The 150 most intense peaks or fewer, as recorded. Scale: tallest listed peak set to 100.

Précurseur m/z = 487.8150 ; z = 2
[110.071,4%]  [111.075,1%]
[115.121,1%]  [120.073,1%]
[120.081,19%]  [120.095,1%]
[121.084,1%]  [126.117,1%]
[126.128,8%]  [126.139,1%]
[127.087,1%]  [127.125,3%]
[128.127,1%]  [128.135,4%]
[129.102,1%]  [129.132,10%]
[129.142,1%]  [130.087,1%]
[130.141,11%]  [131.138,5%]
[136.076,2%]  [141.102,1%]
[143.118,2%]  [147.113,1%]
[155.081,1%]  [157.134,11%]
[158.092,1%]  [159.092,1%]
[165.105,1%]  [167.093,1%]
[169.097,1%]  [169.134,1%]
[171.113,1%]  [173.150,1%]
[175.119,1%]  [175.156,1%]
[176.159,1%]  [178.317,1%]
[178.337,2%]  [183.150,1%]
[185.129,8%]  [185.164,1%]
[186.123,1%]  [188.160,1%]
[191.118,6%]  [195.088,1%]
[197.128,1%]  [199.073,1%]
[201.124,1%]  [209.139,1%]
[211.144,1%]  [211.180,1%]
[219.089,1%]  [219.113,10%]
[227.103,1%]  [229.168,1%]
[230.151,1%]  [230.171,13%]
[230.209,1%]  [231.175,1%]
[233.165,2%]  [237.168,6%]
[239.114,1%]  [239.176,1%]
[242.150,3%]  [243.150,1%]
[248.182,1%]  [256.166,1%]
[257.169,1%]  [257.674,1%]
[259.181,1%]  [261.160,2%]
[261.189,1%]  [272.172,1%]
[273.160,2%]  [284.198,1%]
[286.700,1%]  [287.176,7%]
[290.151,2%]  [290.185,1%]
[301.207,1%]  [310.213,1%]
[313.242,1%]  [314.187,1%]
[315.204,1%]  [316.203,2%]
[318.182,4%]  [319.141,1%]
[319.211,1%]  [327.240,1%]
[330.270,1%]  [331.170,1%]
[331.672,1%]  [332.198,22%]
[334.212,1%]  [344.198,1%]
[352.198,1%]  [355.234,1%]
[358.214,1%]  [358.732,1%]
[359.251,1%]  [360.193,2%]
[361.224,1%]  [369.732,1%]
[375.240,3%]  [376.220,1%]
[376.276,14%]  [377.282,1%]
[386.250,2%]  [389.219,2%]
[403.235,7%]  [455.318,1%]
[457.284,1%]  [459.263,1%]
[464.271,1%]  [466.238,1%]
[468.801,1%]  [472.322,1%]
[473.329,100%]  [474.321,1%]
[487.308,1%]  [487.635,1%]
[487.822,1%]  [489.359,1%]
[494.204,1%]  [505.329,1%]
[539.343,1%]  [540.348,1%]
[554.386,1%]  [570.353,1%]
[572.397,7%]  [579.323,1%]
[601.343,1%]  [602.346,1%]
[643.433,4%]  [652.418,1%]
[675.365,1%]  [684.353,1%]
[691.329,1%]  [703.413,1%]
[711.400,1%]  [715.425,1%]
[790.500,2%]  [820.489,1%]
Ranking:
- ALFAVPK[+229.1629] (confidence 0.98)
Mods: a TMT 6/10/11-plex tag on K7 | Molecular formula: C45[13C]4H80N9[15N]O10 | Monoisotopic mass: 973.6163 Da | Mass error: -0.9 ppm | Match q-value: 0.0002 | Organism: Homo sapiens | Residues whose order the peaks leave open: A1-L2
Peak assignments: imm F 120.08 | imm F isotope 121.08 | tag reporter 126.12 | tag reporter 126.13 | tag reporter 127.13 | tag reporter 128.13 | tag reporter 128.14 | tag reporter 129.13 | tag reporter 129.14 | tag reporter 130.14 | tag reporter 131.14 | internal AV-CO 143.12 | a2 157.13 | internal VP-CO 169.13 | internal AV 171.11 | b2 185.13 | internal FA-CO 191.12 | internal VP 197.13 | internal FA 219.11 | whole tag 230.17 | whole tag isotope 231.18 | internal LF-CO 233.17 | internal LF 261.16 | b3-H2O 314.19 | internal FAV 318.18 | b3 332.20 | y1-NH3 359.25 | a4 375.24 | y1 376.28 | y1 isotope 377.28 | b4 403.24 | y2-H2O 455.32 | y2 473.33 | y3-H2O 554.39 | y3 572.40 | y4 643.43 | y5 790.50

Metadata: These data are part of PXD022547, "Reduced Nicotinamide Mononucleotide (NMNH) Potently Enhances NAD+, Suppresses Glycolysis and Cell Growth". The sample is from Homo sapiens. Recorded for this sample: material: cultured cells. The proteins underwent trypsin digestion. Tandem mass spectra were obtained on Orbitrap Fusion Lumos by means of HCD fragmentation.